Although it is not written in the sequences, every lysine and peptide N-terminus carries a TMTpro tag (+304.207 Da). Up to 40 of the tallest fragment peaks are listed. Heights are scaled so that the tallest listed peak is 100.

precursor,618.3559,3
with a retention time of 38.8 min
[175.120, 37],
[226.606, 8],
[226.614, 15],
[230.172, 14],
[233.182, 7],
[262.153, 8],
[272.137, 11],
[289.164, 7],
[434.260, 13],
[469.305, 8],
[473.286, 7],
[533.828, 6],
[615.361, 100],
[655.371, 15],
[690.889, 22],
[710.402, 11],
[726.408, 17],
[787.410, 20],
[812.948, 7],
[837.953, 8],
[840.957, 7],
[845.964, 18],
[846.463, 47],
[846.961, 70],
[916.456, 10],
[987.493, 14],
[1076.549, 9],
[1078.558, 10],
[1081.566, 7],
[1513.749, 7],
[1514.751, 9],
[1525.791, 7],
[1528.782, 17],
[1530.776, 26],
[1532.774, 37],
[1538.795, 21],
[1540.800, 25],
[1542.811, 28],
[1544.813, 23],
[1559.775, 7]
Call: EKAEGDAAALNR, 99%
Mods: only the fixed ones; Molecular formula: C66[13C]14H135N19[15N]4O26; Precursor mass error: +8.6 ppm; Intensity explained: 40%; Backbone bonds with an ion: 10 of 11; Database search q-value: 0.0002; Protein: Tropomyosin alpha-4 chain (Tpm4, Q6IRU2); Protein's organism: Mus musculus; Order not shown by the fragments: G5-D6
Fragment assignments:
y1: 175.12
y2: 289.16
y4: 473.29
y6: 615.36
y8: 787.41
y9: 916.46
y10: 987.49
y11^2+: 710.40
b1: 434.26
b3^2+: 469.31
b4^2+: 533.83
b7^2+: 655.37
b8^2+: 690.89
b9^2+: 726.41
y2-NH3: 272.14

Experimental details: Species of origin: Mus musculus. The study examines how protein solubility changes in mouse neocortex during aging, profiling the insoluble proteome (insolubilome) as a readout of proteostasis. Neocortex tissue fractions from mice of different ages were labelled with 18-plex TMT, pooled and fractionated, so every run contains all conditions. Conditions of this sample: run type: fraction series; material: neocortex; fraction: basic pH fraction 54. enzyme=trypsin. For these measurements the instrument was Orbitrap Exploris 480 and fragmentation was done by HCD.